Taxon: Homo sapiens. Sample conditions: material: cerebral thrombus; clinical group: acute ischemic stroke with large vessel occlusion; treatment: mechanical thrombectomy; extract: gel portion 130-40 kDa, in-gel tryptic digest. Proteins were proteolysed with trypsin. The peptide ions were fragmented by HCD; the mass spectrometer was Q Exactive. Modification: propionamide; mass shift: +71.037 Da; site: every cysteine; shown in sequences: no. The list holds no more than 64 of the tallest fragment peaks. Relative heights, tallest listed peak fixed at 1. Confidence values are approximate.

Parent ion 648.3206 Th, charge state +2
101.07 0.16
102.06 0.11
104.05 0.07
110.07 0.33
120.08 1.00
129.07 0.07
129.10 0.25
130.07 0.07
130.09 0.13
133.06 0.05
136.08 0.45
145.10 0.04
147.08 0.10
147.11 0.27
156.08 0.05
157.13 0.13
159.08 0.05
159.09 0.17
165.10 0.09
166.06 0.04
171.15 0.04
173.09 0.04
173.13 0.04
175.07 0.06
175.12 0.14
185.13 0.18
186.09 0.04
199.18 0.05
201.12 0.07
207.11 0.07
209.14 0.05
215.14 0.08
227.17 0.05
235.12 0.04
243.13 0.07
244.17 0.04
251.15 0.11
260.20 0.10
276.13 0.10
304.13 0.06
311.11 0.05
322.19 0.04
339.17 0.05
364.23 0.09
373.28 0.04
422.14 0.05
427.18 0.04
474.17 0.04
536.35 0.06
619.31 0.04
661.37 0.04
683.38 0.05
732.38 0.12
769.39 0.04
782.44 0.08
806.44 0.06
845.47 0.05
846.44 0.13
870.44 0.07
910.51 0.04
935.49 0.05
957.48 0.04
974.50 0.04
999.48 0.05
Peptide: SSFQYM(+15.99)YLLK
Confidence in the match: firm
Other possibilities: -
Modified residues: oxidation on M6
Share of listed intensity explained: 53%
From protein: Fibrinogen beta chain (FGB, P02675)
Species: Homo sapiens
Measured neutral mass: 1294.627 Da
Specificity: one end was not made by the enzyme
Order taken from the database: none
Annotated peaks:
Q immonium	101.07
M immonium	104.05
F immonium	120.08
y1-18	129.10
y1-17	130.09
Y immonium	136.08
a2	147.08
y1	147.11
b2	175.07
int(LL-28)	199.18
int(LL)	227.17
y2	260.20
int(FQ)	276.13
b3-18	304.13
int(YM(+15.99))	311.11
y3	373.28
int(YM(+15.99)Y)	474.17
y4	536.35
y5	683.38
y6-64	782.44
y6	846.44
y7-64	910.51
y7-17	957.48
y7	974.50